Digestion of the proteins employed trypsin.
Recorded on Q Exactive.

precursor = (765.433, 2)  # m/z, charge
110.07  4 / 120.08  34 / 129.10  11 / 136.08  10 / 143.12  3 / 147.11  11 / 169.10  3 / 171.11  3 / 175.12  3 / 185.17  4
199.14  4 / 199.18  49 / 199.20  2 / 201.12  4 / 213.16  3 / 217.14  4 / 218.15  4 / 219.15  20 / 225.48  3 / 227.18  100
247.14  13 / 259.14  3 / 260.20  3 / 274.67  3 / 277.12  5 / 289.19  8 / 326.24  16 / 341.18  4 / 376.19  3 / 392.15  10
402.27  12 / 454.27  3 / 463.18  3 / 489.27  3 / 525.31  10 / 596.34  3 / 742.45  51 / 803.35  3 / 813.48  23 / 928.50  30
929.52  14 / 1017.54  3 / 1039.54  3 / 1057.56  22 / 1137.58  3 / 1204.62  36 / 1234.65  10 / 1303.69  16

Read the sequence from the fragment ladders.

The 2+ precursor at m/z 765.433 corresponds to a neutral mass of 1528.851 Da.

We read the y series from the C-terminus, starting from water plus a proton (19.018):
y1 147.11: +128.09 = K
y2 218.15: +71.04 = A
y3 289.19: +71.04 = A
y4 402.27: +113.08 = L/I
y(n) 742.45: +340.18 = a gap, not read here
y(n) 813.48: +71.03 = A
y(n) 928.50: +115.02 = D
y(n) 1057.56: +129.06 = E
y(n) 1204.62: +147.06 = F
y(n) 1303.69: +99.07 = V
Last y -> MH+ (whole peptide): 226.17 = a gap consistent with L/I + L/I

b series, read from the N-terminus, starting from a proton (1.007):
b2 227.18: +226.17 = a gap consistent with L/I + L/I
b3 326.24: +99.06 = V

Reading, N- to C-terminus: [226.17 Da]VFEDA[340.18 Da]LAAK (unresolved stretches are given as masses). L stands for leucine or isoleucine, which have the same mass.

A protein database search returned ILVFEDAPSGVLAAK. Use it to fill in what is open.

IL weighs 226.168, for the gap of 226.17.
PSGV weighs 340.175, for the gap of 340.18.
Total: 1528.850 Da calculated, 1528.851 Da from the precursor.

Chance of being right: 0.99
Assignments: 147.11 -> y1 +K | 218.15 -> y2 +A | 289.19 -> y3 +A | 402.27 -> y4 +L | 742.45 -> y8 | 813.48 -> y9 +A | 928.50 -> y10 +D | 1057.56 -> y11 +E | 1204.62 -> y12 +F | 1303.69 -> y13 +V | 227.18 -> b2 +IL | 326.24 -> b3 +V | 129.10 -> y1-H2O | 201.12 -> y2-NH3 | 1039.54 -> y11-H2O | 199.18 -> a2 | 169.10 -> internal AP | 185.17 -> internal LV-CO | 213.16 -> internal LV | 219.15 -> internal VF-CO | 247.14 -> internal VF | 277.12 -> internal FE | 341.18 -> internal PSGV | 392.15 -> internal FED | 454.27 -> internal PSGVL | 463.18 -> internal FEDA | 489.27 -> internal LVFE | 525.31 -> internal PSGVLA | 120.08 -> imm F